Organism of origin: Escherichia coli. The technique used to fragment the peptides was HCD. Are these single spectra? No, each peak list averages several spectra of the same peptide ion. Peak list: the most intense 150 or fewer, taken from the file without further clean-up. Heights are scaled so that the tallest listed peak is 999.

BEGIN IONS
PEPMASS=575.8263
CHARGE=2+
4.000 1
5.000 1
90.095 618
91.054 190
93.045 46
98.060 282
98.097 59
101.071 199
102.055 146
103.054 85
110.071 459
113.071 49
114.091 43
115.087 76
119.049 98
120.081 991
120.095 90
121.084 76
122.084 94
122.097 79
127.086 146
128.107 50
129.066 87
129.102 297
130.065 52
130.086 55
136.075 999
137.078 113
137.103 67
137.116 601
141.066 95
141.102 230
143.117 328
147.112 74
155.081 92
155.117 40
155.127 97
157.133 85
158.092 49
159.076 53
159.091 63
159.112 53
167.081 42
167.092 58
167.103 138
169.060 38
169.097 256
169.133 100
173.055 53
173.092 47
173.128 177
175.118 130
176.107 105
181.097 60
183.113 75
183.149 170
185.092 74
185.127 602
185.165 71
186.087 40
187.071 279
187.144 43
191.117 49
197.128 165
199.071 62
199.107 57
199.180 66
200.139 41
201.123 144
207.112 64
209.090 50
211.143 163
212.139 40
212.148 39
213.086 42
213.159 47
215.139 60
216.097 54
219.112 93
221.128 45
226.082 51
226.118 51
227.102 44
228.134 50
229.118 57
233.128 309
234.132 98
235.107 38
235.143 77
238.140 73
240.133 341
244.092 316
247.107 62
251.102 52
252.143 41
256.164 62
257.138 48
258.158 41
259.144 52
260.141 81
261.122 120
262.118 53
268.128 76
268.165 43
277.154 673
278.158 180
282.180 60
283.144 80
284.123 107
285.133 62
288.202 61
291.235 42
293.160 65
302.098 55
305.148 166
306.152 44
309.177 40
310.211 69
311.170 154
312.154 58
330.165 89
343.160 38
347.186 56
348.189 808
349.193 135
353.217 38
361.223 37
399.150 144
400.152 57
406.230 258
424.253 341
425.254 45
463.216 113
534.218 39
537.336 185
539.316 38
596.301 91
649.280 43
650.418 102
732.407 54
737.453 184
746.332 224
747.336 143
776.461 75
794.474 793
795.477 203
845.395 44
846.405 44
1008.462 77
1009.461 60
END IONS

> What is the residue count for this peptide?
12 residues in total.

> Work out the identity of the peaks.
185.127 is y1; 256.164 is y2; 424.253 is y4; 537.336 is y5; 650.418 is y6; 737.453 is y7; 794.474 is y8; 187.071 is b2; 244.092 is b3; 776.461 is y8-H2O; 169.060 is b2-H2O; 226.082 is b3-H2O; 596.301 is b7-H2O; 159.076 is a2; 216.097 is a3; 425.254 is y4 isotope; 795.477 is y8 isotope

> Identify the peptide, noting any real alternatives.
ADGIGSLLPAAR(+10)
Probability: 0.99

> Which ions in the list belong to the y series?
y1, y2, y4, y5, y6, y7 and y8.

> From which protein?
Xaa-Pro dipeptidase (pepQ, P21165), residues 112 to 123.